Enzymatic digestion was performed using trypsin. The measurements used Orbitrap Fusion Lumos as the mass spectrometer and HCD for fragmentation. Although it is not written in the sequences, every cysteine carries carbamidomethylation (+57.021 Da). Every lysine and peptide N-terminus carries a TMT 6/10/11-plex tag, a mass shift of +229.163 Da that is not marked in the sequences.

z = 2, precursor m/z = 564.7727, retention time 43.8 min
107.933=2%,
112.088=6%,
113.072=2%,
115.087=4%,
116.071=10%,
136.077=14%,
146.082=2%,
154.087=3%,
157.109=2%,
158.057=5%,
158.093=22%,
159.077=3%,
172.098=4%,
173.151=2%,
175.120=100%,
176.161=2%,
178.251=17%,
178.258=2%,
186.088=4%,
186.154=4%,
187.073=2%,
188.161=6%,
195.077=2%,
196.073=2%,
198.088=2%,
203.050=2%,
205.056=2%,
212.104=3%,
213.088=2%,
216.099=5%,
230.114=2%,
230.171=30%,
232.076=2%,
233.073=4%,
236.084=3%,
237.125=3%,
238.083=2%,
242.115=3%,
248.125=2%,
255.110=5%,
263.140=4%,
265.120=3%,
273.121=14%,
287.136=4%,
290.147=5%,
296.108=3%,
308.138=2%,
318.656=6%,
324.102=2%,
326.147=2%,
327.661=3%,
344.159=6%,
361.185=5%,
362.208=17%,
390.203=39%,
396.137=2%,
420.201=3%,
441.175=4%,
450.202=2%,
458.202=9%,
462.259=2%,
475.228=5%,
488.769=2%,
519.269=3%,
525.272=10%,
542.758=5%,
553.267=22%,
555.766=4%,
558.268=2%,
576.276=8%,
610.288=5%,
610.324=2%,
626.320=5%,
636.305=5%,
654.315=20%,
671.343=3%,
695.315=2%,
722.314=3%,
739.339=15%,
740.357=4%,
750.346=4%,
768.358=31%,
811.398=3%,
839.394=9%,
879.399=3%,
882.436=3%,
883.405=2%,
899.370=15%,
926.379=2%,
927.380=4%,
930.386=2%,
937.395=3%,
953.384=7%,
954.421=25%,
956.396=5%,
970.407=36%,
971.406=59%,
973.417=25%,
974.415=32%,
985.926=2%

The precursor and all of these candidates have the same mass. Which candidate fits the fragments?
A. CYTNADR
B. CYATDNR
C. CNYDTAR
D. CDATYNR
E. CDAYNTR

CYTNADR, choice A. Count of matched b and y ions: 12 for A, 6 for B, 4 for C, 6 for D and 6 for E.

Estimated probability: 0.99
Assignments: 112.088 imm R-NH3, 136.077 imm Y, 157.109 y1-H2O, 158.093 y1-NH3, 159.077 internal-AD-CO, 175.120 y1, 186.088 internal-NA, 187.073 internal-AD, 198.088 internal-TN-H2O, 216.099 internal-TN, 230.171 whole tag, 237.125 internal-YT-CO, 265.120 internal-YT, 273.121 y2-NH3, 287.136 internal-TNA, 290.147 y2, 344.159 y3-NH3, 361.185 y3, 362.208 a1, 390.203 b1, 450.202 internal-YTNA, 458.202 y4-NH3, 475.228 y4, 525.272 a2, 553.267 b2, 555.766 prec-H2O²⁺, 558.268 y5-H2O, 576.276 y5, 626.320 a3, 636.305 b3-H2O, 654.315 b3, 722.314 y6-NH3, 739.339 y6, 750.346 b4-H2O, 768.358 b4, 811.398 a5, 839.394 b5, 937.395 b6-NH3, 954.421 b6